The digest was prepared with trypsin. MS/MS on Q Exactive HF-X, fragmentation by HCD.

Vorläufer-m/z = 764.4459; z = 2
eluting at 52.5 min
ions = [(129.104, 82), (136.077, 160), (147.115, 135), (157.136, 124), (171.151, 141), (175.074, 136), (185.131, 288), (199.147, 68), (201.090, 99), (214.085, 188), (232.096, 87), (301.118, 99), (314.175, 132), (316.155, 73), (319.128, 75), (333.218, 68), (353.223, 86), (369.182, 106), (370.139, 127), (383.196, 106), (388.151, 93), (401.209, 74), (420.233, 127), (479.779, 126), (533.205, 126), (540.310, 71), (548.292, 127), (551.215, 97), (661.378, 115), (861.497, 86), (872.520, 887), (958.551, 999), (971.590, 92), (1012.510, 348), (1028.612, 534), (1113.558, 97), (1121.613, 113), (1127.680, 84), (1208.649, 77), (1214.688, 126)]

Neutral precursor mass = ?
1526.877 Da, the result of (m/z minus 1.00728) times 2.

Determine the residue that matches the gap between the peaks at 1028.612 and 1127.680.
The spacing of 99.068 matches valine (V), whose residue mass is 99.068.

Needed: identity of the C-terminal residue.
Lysine, i.e. K.

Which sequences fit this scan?
IAESVGVPLSEISVK (0.99)

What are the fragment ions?
y1-H2O	129.10
y1	147.12
a2	157.14
b2	185.13
b3	314.18
int. ESV	316.16
y3	333.22
int. VGVP	353.22
b4-H2O	383.20
b4	401.21
int. PLSEI	540.31
y8	872.52
y9	971.59
y10	1028.61
y11	1127.68

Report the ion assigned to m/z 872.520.
At m/z 872.520: y8, corresponding to the last 8 residues (PLSEISVK), charge 1+.